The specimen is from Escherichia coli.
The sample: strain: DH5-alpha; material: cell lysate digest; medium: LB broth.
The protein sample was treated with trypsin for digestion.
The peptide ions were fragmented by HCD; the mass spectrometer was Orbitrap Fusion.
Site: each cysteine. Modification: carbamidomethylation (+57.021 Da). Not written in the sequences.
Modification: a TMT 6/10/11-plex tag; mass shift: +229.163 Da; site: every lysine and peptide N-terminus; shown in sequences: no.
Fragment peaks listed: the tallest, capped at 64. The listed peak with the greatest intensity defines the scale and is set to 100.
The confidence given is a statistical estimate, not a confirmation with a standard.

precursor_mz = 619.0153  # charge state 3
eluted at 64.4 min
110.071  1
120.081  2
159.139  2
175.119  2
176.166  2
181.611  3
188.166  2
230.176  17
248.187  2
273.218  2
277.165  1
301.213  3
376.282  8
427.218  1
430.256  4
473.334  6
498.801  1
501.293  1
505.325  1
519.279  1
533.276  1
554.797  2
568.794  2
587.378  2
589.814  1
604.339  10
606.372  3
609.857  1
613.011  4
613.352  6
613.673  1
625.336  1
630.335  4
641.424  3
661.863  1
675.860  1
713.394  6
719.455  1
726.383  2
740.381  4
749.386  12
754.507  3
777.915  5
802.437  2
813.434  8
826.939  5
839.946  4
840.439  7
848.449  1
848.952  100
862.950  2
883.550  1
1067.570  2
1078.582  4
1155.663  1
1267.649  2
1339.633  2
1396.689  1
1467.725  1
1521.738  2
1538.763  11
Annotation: no ion series assigned
Ranked matches: unknown